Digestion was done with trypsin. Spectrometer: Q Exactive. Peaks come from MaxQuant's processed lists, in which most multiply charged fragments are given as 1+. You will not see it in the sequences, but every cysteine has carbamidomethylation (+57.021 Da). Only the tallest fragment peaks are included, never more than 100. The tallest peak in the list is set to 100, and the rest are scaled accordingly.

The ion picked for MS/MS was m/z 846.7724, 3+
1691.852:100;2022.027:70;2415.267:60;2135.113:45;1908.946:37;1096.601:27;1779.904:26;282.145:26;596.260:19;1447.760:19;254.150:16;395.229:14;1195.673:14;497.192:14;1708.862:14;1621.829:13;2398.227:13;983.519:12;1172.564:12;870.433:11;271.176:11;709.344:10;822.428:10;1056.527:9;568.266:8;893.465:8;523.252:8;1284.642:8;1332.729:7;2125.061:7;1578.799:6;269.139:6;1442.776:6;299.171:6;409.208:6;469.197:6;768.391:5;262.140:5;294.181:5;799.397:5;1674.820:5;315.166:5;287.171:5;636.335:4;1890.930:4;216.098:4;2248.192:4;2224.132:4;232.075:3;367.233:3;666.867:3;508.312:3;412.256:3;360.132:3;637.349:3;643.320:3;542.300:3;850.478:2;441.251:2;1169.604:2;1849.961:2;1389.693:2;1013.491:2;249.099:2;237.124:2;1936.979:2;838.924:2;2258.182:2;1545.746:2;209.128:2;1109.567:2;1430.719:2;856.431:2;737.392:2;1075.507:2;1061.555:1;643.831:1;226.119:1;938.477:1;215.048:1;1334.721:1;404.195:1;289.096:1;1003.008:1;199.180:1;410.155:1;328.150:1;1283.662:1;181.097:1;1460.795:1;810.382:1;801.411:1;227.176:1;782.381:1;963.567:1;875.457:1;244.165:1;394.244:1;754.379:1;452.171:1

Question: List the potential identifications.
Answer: TGGVVTSSTGIMPQLSVIKYDCPK
Confidence in the match: near certain

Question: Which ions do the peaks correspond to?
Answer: 244.165 y2+; 404.195 y3+; 810.382 y6+; 1109.567 y9+; 1447.760 y12+; 1578.799 y13+; 1849.961 y16+; 1936.979 y17+; 2125.061 y19+; 2224.132 y20+; 216.098 b3+; 315.166 b4+; 2135.113 b21+; 1430.719 y12-NH3+; 287.171 a4+